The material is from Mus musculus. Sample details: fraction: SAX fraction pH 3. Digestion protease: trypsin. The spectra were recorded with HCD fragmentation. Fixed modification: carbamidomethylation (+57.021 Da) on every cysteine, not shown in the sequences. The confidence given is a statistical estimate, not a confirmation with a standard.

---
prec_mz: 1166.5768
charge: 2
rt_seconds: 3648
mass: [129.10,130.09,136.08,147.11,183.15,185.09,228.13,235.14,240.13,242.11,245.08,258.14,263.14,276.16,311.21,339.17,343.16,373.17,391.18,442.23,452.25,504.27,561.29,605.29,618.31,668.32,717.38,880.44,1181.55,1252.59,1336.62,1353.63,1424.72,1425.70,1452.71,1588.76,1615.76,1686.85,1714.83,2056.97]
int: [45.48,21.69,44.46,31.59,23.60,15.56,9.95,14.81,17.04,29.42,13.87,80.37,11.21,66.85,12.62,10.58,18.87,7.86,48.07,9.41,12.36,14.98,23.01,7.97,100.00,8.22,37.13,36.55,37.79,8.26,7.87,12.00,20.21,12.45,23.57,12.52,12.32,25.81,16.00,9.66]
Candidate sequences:
  (ac)-AAGPISERNQDATVYVGGLDEK (high, 99%)
PTMs: acetylation on the N-terminus
Formula: C99H158N28O37
Monoisotopic mass: 2331.1343 Da
Error: +2.0 ppm
Bonds covered: 15 of 21
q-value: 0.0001
From protein: Splicing factor 3B subunit 4 (Sf3b4, Q8QZY9)
Species: Mus musculus
Neutral mass: 2331.139 Da
Order not shown by the fragments: A1-A2, S6-D11
Annotated peaks:
147.11	y1
276.16	y2
391.18	y3
504.27	y4
561.29	y5
618.31	y6
717.38	y7
880.44	y8
185.09	b2
242.11	b3
339.17	b4
452.25	b5
1181.55	b11
1252.59	b12
1353.63	b13
1452.71	b14
1615.76	b15
1714.83	b16
129.10	y1-H2O
130.09	y1-NH3
258.14	y2-H2O
373.17	y3-H2O
1336.62	b13-NH3
1424.72	a14
1686.85	a16
228.13	GGL internal
235.14	VY-CO internal
245.08	DE internal
263.14	VY internal
343.16	GGLD internal
136.08	immonium Y